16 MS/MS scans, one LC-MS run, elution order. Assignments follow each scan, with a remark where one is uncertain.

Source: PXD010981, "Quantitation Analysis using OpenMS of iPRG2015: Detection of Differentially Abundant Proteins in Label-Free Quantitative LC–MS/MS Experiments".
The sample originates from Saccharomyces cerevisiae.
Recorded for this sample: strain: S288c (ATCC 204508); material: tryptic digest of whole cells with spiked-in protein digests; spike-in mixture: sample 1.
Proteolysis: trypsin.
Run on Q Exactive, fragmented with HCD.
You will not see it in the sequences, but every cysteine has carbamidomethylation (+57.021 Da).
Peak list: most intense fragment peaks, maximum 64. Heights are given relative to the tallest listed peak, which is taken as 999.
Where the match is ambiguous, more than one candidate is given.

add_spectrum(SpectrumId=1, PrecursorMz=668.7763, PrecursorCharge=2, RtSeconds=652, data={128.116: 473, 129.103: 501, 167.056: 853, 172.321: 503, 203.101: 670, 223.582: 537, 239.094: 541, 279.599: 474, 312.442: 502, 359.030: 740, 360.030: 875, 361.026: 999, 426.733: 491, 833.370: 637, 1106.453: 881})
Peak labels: 129.103 (y1-H2O) | 203.101 (a2) | 833.370 (y7) | 1106.453 (y10)
Leading candidate: TEGSEQEGENEK (low, 60%); or another sequence or form (low, 40%)
Neutral mass: 1335.538 Da

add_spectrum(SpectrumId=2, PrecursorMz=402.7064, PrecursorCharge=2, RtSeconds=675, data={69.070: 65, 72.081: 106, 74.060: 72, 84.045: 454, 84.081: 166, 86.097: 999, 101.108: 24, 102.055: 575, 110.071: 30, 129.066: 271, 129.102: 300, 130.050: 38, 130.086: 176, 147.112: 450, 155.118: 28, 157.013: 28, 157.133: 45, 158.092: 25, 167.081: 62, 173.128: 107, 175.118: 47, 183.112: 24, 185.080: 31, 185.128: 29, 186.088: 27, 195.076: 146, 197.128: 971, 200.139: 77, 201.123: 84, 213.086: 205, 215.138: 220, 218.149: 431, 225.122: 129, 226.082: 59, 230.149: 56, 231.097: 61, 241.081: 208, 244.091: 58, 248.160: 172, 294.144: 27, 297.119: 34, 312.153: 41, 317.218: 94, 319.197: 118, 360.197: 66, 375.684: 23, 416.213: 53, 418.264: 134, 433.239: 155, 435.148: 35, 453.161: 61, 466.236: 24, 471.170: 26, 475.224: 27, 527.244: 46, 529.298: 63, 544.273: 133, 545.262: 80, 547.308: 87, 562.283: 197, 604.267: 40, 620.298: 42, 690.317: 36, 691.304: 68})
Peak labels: 74.060 (imm(T)) | 84.045 (imm(E-H2O)) | 84.081 (imm(K-NH3)) | 86.097 (imm(L/I)) | 101.108 (imm(K)) | 102.055 (a1) | 129.102 (y1-H2O) | 130.086 (y1-NH3) | 147.112 (y1) | 158.092 (internal NA-CO) | 186.088 (internal NA) | 215.138 (a2) | 225.122 (b2-H2O) | 226.082 (internal EN-H2O) | 230.149 (y2-H2O) | 244.091 (internal EN) | 248.160 (y2) | 319.197 (y3) | 416.213 (y4-NH3) | 433.239 (y4) | 544.273 (y5-H2O) | 562.283 (y5)
Leading candidate: EIENATK (very high, 99%)
Elemental formula: C33H57N9O14
Calculated monoisotopic mass: 803.4025 Da
Neutral mass: 803.398 Da

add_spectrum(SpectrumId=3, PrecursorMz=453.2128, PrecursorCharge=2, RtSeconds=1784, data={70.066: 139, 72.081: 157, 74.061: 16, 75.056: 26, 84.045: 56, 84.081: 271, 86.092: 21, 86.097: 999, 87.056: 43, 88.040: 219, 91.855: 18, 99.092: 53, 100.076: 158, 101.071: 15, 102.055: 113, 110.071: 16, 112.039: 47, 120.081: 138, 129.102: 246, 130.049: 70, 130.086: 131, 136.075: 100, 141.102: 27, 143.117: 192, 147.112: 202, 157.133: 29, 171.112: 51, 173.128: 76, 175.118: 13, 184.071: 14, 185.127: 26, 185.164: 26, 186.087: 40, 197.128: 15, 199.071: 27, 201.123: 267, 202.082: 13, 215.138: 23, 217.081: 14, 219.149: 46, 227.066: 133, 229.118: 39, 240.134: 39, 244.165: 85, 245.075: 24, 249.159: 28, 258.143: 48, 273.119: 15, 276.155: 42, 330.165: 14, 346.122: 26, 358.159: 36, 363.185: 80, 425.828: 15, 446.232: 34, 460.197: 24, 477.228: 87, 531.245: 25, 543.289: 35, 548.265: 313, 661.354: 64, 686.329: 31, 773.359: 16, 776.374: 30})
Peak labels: 84.045 (imm(E-H2O)) | 84.081 (imm(K-NH3)) | 86.097 (imm(L/I)) | 87.056 (imm(N)) | 88.040 (imm(D)) | 102.055 (a1) | 129.102 (y1-H2O) | 130.049 (b1) | 130.086 (y1-NH3) | 147.112 (y1) | 157.133 (internal LA-CO) | 184.071 (internal NS-H2O) | 185.127 (internal LA) | 186.087 (internal AN) | 201.123 (internal DL-CO) | 202.082 (internal NS) | 217.081 (a2) | 227.066 (b2-H2O) | 229.118 (internal DL) | 245.075 (b2) | 258.143 (y2-H2O) | 273.119 (internal ANS) | 276.155 (y2) | 330.165 (a3) | 358.159 (b3) | 363.185 (y3) | 460.197 (y4-NH3) | 477.228 (y4) | 548.265 (y5) | 661.354 (y6) | 776.374 (y7)
Leading candidate: (+42.01)-SDLANSEK (very high, 99%)
Elemental formula: C36H60N10O17
Calculated monoisotopic mass: 904.4138 Da
Neutral mass: 904.411 Da

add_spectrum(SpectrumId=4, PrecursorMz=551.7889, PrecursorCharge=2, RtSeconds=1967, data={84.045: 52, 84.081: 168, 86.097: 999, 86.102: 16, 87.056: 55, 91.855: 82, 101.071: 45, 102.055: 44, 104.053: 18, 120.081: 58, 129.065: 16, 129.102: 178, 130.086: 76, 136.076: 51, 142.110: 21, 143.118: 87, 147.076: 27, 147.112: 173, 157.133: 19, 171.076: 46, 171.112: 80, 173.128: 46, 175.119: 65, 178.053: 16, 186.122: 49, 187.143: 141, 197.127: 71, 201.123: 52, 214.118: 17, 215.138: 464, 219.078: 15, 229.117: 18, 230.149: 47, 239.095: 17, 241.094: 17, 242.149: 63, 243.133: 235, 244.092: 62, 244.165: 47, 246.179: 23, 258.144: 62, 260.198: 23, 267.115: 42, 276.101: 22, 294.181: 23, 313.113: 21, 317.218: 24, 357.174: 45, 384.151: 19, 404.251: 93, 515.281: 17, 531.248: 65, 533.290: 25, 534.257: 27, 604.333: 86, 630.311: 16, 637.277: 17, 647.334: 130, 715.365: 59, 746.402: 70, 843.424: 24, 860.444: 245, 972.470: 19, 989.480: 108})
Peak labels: 84.045 (imm(E-H2O)) | 84.081 (imm(K-NH3)) | 86.097 (imm(L/I)) | 87.056 (imm(N)) | 102.055 (imm(E)) | 129.102 (y1-H2O) | 130.086 (y1-NH3) | 143.118 (internal AV-CO) | 147.112 (y1) | 171.112 (internal AV) | 186.122 (internal NV-CO) | 214.118 (internal NV) | 215.138 (a2) | 243.133 (b2) | 244.092 (internal EN) | 246.179 (y2) | 258.144 (y5-H2O^2) | 317.218 (y3) | 357.174 (b3) | 404.251 (y4) | 515.281 (y5-H2O) | 533.290 (y5) | 630.311 (y6-NH3) | 647.334 (y6) | 746.402 (y7) | 843.424 (y8-NH3) | 860.444 (y8) | 989.480 (y9)
Leading candidate: IENVNESAVK (very high, 99%)
Elemental formula: C46H79N13O18
Calculated monoisotopic mass: 1101.5666 Da
Neutral mass: 1101.563 Da

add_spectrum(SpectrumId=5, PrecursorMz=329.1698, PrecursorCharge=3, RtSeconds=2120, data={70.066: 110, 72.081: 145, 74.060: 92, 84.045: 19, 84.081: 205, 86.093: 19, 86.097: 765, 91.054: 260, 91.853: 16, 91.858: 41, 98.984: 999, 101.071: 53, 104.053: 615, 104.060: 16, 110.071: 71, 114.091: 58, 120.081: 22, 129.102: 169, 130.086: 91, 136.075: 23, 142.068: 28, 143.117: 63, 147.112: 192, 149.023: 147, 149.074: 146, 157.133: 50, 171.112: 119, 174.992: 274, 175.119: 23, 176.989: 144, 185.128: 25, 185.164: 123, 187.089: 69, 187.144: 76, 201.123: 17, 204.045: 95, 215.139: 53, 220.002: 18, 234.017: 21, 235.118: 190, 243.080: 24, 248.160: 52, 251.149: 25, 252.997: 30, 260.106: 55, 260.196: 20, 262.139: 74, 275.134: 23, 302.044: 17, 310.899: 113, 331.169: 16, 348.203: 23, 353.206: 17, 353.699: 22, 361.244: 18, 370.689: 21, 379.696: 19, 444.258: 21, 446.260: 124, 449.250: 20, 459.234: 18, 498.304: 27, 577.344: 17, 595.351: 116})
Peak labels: 70.066 (imm(P)) | 74.060 (y1^2) | 84.045 (imm(Q-NH3)) | 84.081 (imm(K-NH3)) | 86.097 (imm(L/I)) | 101.071 (imm(Q)) | 104.053 (imm(M)) | 110.071 (imm(H)) | 129.102 (y1-H2O) | 130.086 (y1-NH3) | 147.112 (y1) | 248.160 (y2) | 348.203 (internal PHL) | 353.206 (y6-H2O^2) | 353.699 (y6-NH3^2) | 361.244 (y3) | 449.250 (internal PHLT) | 498.304 (y4) | 577.344 (y5-H2O) | 595.351 (y5)
Leading candidate: MMQPHLTK (high, 95%)
Elemental formula: C42H72N12O11S2
Calculated monoisotopic mass: 984.4885 Da
Neutral mass: 984.488 Da

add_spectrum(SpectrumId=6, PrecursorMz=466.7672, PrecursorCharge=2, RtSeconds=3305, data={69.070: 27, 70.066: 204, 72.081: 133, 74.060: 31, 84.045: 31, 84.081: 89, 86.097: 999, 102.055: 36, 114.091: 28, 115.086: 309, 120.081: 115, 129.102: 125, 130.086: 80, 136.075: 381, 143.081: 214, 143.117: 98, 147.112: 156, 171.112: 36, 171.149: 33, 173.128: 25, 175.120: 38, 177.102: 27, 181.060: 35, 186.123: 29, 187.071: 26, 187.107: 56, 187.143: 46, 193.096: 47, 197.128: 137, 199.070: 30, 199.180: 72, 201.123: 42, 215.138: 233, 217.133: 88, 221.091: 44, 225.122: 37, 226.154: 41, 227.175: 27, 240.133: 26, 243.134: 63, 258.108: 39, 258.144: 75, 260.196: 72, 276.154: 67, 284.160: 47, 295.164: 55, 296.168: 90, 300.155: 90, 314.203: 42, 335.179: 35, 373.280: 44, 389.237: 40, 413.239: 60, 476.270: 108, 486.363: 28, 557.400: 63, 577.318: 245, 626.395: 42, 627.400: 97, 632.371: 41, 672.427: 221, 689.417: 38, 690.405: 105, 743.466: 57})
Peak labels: 74.060 (imm(T)) | 84.045 (imm(E-H2O)) | 84.081 (imm(K-NH3)) | 86.097 (imm(L/I)) | 102.055 (a1) | 129.102 (y1-H2O) | 130.086 (y1-NH3) | 147.112 (y1) | 215.138 (a2) | 225.122 (b2-H2O) | 243.134 (b2) | 258.144 (y2-H2O) | 276.154 (y2) | 389.237 (y3) | 476.270 (y4) | 577.318 (y5) | 690.405 (y6)
Leading candidate: ELITSLEK (very high, 99%)
Elemental formula: C41H73N9O15
Calculated monoisotopic mass: 931.5226 Da
Neutral mass: 931.520 Da

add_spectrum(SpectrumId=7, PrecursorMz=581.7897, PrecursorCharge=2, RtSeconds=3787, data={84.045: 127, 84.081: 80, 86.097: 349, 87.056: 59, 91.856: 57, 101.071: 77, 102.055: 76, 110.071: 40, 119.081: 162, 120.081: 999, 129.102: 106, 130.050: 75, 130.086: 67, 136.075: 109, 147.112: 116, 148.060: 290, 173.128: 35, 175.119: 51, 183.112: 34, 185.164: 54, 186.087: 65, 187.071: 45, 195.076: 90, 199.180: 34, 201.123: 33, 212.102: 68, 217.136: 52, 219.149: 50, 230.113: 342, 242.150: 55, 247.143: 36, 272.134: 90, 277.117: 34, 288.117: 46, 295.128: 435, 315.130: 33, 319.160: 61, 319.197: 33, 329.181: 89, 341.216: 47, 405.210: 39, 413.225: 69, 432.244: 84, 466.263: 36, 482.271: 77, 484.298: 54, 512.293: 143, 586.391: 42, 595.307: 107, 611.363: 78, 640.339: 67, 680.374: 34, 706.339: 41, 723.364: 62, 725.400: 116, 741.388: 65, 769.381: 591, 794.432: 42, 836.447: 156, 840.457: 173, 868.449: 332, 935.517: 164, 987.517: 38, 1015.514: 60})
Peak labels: 84.045 (imm(E-H2O)) | 86.097 (imm(L/I)) | 102.055 (imm(E)) | 120.081 (imm(F)) | 130.050 (y1-H2O) | 148.060 (y1) | 187.071 (internal GE) | 219.149 (internal VF-CO) | 247.143 (internal VF) | 272.134 (b2) | 277.117 (y2-H2O) | 288.117 (internal TGE) | 295.128 (y2) | 482.271 (b4) | 640.339 (b6) | 741.388 (a7) | 769.381 (b7) | 840.457 (a8) | 868.449 (b8) | 987.517 (a9) | 1015.514 (b9)
Leading candidate: RDPITGEVFE (very high, 99%)
Elemental formula: C51H79N13O18
Calculated monoisotopic mass: 1161.5666 Da
Neutral mass: 1161.565 Da

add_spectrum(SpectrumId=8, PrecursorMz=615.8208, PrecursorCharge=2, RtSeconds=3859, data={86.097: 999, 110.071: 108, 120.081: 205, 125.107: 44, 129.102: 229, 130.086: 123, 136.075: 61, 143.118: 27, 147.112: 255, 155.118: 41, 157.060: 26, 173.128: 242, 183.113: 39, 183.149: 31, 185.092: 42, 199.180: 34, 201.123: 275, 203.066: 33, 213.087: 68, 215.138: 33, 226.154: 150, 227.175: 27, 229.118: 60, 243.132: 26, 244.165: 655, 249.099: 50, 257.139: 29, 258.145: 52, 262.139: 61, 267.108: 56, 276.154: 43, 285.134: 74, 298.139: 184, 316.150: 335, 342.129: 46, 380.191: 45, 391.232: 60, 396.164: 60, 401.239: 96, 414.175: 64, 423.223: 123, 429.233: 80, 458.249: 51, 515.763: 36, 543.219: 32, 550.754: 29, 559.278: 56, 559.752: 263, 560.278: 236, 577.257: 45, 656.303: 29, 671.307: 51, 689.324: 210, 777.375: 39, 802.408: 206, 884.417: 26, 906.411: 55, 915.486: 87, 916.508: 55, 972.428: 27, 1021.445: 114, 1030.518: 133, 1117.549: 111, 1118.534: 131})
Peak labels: 86.097 (imm(L/I)) | 110.071 (imm(H)) | 120.081 (imm(F)) | 129.102 (y1-H2O) | 130.086 (y1-NH3) | 147.112 (y1) | 173.128 (a2) | 183.113 (b2-H2O) | 199.180 (internal LI-CO) | 201.123 (b2) | 203.066 (internal SD) | 215.138 (internal IE-CO) | 227.175 (internal LI) | 229.118 (internal DL) | 243.132 (internal IE) | 249.099 (internal EH-H2O) | 257.139 (internal HF-CO) | 258.145 (y2-H2O) | 267.108 (internal EH) | 276.154 (y2) | 285.134 (internal HF) | 298.139 (b3-H2O) | 316.150 (b3) | 380.191 (internal IEH) | 396.164 (internal EHF-H2O) | 401.239 (a4) | 414.175 (internal EHF) | 423.223 (y3) | 429.233 (b4) | 458.249 (y7^2) | 515.763 (y8^2) | 543.219 (internal EHFE) | 559.278 (y9^2) | 560.278 (y4) | 671.307 (y5-H2O) | 689.324 (y5) | 802.408 (y6) | 915.486 (y7) | 1030.518 (y8) | 1117.549 (y9)
Leading candidate: LSDLIEHFEK (very high, 99%)
Elemental formula: C56H87N13O18
Calculated monoisotopic mass: 1229.6292 Da
Neutral mass: 1229.627 Da

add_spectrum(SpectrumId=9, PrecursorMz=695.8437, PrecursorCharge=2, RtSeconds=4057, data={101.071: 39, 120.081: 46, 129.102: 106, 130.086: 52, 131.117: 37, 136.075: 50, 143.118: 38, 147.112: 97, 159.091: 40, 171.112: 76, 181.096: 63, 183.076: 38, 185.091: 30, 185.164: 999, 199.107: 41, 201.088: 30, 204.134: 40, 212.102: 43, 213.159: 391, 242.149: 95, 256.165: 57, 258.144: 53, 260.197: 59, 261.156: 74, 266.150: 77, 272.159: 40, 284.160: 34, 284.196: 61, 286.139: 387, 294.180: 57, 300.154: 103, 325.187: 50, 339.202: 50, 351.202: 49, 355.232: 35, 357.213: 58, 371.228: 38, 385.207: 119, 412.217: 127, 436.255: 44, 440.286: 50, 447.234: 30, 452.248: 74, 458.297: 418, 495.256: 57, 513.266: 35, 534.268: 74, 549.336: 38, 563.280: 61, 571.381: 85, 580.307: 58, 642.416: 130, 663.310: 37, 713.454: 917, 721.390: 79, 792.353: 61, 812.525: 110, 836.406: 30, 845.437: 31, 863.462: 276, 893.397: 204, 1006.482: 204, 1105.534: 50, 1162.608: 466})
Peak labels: 129.102 (y1-H2O) | 130.086 (y1-NH3) | 147.112 (y1) | 159.091 (imm(W)) | 258.144 (a3) | 261.156 (y2) | 286.139 (b3) | 357.213 (a4) | 385.207 (b4) | 447.234 (y3) | 534.268 (y4) | 663.310 (y5) | 792.353 (y6) | 893.397 (y7) | 1006.482 (y8)
Leading candidate: GDLVITEESWNK (very high, 99%)
Elemental formula: C61H95N15O22
Calculated monoisotopic mass: 1389.6776 Da
Neutral mass: 1389.673 Da

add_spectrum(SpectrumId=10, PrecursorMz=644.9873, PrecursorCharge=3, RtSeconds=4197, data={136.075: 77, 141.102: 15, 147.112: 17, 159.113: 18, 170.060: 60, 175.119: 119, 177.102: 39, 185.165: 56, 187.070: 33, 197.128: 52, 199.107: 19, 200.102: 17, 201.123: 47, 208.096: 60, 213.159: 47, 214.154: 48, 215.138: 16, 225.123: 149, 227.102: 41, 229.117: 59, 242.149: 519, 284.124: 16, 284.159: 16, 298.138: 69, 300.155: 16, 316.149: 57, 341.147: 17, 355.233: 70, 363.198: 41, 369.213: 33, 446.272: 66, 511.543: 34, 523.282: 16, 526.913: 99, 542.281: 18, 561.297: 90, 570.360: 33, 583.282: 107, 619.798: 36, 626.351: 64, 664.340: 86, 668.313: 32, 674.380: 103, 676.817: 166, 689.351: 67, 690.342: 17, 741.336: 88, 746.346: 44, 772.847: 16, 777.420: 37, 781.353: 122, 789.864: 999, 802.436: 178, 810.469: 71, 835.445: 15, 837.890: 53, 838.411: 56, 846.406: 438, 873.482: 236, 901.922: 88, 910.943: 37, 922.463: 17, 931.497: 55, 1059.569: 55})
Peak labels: 175.119 (y1) | 185.165 (internal VI-CO) | 199.107 (internal PE-CO) | 213.159 (internal VI) | 214.154 (a2) | 225.123 (b2-NH3) | 227.102 (internal PE) | 242.149 (b2) | 341.147 (internal PEN) | 355.233 (b3) | 526.913 (y12^3) | 542.281 (y4-NH3) | 619.798 (y9^2) | 676.817 (y10^2) | 689.351 (y5-NH3) | 741.336 (y11^2) | 781.353 (y12-NH3^2) | 789.864 (y12^2) | 802.436 (y6-NH3) | 837.890 (y13-NH3^2) | 846.406 (y13^2) | 901.922 (y14-NH3^2)
Leading candidate: LQLPENCCVIFNNRR (high, 90%)
Elemental formula: C81H133N27O24S2
Calculated monoisotopic mass: 1931.9458 Da
Neutral mass: 1931.940 Da

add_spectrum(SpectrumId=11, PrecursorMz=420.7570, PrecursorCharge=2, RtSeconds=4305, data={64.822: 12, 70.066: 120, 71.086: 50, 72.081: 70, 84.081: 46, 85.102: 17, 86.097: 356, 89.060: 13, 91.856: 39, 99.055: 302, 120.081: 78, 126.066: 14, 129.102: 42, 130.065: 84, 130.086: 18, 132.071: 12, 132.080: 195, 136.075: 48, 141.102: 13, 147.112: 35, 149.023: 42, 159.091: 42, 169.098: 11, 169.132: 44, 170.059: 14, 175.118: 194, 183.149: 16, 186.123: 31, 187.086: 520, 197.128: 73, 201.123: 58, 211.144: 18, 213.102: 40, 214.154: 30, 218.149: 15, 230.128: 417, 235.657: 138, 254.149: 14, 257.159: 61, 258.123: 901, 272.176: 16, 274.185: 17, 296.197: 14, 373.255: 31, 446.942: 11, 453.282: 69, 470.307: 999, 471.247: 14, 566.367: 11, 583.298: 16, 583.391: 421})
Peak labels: 70.066 (imm(P)) | 72.081 (imm(V)) | 86.097 (imm(L/I)) | 159.091 (imm(W)) | 169.132 (internal PV-CO) | 175.118 (y1) | 183.149 (internal LP-CO) | 197.128 (internal PV) | 211.144 (internal LP) | 230.128 (a2) | 235.657 (y4^2) | 257.159 (y2-NH3) | 258.123 (b2) | 274.185 (y2) | 296.197 (internal PVV) | 373.255 (y3) | 453.282 (y4-NH3) | 470.307 (y4) | 566.367 (y5-NH3) | 583.391 (y5)
Leading candidate: AWLPVVR (very high, 99%)
Elemental formula: C41H65N11O8
Calculated monoisotopic mass: 839.5018 Da
Neutral mass: 839.499 Da

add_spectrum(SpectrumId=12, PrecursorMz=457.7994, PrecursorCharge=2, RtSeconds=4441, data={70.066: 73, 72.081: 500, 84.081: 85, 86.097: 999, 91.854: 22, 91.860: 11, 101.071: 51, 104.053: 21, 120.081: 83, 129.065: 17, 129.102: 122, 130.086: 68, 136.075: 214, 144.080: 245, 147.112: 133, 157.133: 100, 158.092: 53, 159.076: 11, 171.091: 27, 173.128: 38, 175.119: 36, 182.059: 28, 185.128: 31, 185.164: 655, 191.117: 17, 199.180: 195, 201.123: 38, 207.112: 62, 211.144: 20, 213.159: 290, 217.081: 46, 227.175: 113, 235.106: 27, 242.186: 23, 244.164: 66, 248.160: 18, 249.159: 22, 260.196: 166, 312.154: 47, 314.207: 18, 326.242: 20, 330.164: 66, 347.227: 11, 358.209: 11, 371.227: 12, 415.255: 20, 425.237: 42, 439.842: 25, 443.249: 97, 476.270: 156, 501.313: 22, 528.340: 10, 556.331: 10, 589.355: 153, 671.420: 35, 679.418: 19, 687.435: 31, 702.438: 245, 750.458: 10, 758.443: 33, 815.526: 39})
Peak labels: 72.081 (imm(V)) | 84.081 (imm(K-NH3)) | 86.097 (imm(L/I)) | 129.102 (y1-H2O) | 130.086 (y1-NH3) | 147.112 (y1) | 173.128 (internal IS-CO) | 185.164 (a2) | 199.180 (internal LL-CO) | 201.123 (internal IS) | 213.159 (b2) | 217.081 (internal SE) | 227.175 (internal LL) | 242.186 (y2-H2O) | 260.196 (y2) | 312.154 (internal ISE-H2O) | 314.207 (internal LIS) | 326.242 (b3) | 330.164 (internal ISE) | 371.227 (y3-H2O) | 443.249 (internal LISE) | 476.270 (y4) | 589.355 (y5) | 702.438 (y6) | 815.526 (y7)
Leading candidate: VLLISEIK (very high, 99%)
Elemental formula: C43H79N9O12
Calculated monoisotopic mass: 913.5848 Da
Neutral mass: 913.584 Da

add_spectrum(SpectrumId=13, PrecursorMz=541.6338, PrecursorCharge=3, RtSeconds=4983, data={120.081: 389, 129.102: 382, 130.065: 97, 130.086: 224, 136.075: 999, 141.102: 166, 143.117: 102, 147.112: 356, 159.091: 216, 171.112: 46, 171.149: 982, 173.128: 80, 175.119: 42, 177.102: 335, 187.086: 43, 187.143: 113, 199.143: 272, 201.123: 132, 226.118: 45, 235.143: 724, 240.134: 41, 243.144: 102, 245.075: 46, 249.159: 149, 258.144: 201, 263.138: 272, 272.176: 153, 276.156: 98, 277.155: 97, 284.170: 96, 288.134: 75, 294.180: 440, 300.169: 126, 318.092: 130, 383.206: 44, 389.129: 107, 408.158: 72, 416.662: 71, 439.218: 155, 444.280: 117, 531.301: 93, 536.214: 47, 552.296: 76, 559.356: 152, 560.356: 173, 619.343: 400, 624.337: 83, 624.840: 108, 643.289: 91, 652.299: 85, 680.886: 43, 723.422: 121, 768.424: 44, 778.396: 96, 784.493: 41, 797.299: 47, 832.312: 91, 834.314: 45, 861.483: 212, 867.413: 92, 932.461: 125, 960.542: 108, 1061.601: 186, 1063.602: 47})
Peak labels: 120.081 (imm(F)) | 129.102 (y1-H2O) | 130.086 (y1-NH3) | 136.075 (imm(Y)) | 147.112 (y1) | 159.091 (imm(W)) | 173.128 (internal TV-CO) | 201.123 (internal TV) | 235.143 (a2) | 243.144 (internal NK) | 263.138 (b2) | 272.176 (internal LW-CO) | 277.155 (y2-NH3) | 288.134 (internal WT) | 294.180 (y2) | 300.169 (internal LW) | 531.301 (y9^2) | 619.343 (y5) | 624.337 (y10^2) | 624.840 (y10^2 13C) | 680.886 (y11^2) | 861.483 (y7) | 960.542 (y8) | 1061.601 (y9)
Leading candidate: VYLWTVNKPIDFK (very high, 99%)
Elemental formula: C80H119N17O19
Calculated monoisotopic mass: 1621.8868 Da
Neutral mass: 1621.880 Da

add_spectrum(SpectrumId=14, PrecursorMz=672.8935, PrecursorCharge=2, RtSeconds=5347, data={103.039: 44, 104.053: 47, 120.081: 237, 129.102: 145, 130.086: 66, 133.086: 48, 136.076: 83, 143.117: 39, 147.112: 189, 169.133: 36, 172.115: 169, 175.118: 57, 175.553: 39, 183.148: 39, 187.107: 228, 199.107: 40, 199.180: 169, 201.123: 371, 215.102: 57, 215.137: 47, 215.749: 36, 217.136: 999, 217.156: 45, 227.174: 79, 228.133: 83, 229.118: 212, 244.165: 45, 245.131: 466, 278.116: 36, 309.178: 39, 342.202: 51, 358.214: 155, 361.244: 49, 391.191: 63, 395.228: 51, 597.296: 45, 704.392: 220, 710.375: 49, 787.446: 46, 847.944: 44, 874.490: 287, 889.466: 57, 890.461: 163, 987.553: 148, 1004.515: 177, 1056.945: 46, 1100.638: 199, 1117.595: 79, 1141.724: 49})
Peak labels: 104.053 (imm(M)) | 129.102 (y1-H2O) | 130.086 (y1-NH3) | 147.112 (y1) | 199.107 (internal PT) | 199.180 (internal IL-CO) | 201.123 (internal LS) | 215.137 (internal TI) | 217.136 (a2) | 227.174 (internal IL) | 245.131 (b2) | 358.214 (b3) | 361.244 (y3) | 787.446 (y7) | 874.490 (y8) | 987.553 (y9) | 1100.638 (y10)
Leading candidate: MILLSDPTITIK (very high, 99%)
Elemental formula: C61H109N13O18S
Calculated monoisotopic mass: 1343.7734 Da
Neutral mass: 1343.772 Da

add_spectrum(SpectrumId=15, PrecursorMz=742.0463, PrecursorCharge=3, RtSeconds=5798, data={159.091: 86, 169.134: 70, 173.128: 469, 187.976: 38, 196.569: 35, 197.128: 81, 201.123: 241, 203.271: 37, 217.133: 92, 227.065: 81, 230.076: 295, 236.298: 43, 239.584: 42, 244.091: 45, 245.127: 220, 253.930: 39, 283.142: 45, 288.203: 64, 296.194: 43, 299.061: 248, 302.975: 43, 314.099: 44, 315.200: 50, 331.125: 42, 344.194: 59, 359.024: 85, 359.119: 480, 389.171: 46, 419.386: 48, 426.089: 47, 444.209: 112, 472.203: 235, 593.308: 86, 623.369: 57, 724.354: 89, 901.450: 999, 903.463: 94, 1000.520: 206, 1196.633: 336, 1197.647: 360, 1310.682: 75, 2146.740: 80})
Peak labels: 169.134 (internal PV-CO) | 173.128 (internal LS-CO) | 197.128 (internal PV) | 201.123 (internal LS) | 227.065 (b2-H2O) | 230.076 (internal DN) | 244.091 (internal EN) | 288.203 (y2) | 296.194 (internal PVV) | 331.125 (a3) | 359.119 (b3) | 444.209 (a4) | 472.203 (b4) | 901.450 (y7) | 1000.520 (y8) | 1196.633 (y10) | 1310.682 (y11)
Leading candidate: (+42.01)-SDNLLSLENPVVPSHYELR (high, 90%)
Elemental formula: C98H154N26O33
Calculated monoisotopic mass: 2223.1172 Da
Neutral mass: 2223.117 Da

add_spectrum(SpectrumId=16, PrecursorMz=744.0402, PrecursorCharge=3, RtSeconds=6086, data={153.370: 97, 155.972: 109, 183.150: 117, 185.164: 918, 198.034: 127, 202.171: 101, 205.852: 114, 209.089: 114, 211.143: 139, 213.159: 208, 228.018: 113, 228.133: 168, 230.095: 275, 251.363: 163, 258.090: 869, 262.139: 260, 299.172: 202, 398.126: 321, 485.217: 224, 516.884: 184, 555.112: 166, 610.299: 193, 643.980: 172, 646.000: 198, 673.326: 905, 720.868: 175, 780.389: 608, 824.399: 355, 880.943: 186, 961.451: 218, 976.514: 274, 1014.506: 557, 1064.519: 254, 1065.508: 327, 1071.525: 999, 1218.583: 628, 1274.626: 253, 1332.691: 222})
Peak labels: 185.164 (a2) | 213.159 (b2) | 228.133 (internal LN) | 230.095 (internal PC-CO) | 258.090 (internal PC) | 262.139 (y2) | 299.172 (internal LNA) | 485.217 (internal PCLN) | 673.326 (y18^3) | 780.389 (y7) | 824.399 (y15^2) | 880.943 (y16^2) | 1014.506 (y9) | 1071.525 (y10) | 1218.583 (y11)
Leading candidate: LVPCLNAMLFGPHGSINFDK (high, 90%)
Elemental formula: C101H156N26O27S2
Calculated monoisotopic mass: 2229.1075 Da
Neutral mass: 2229.099 Da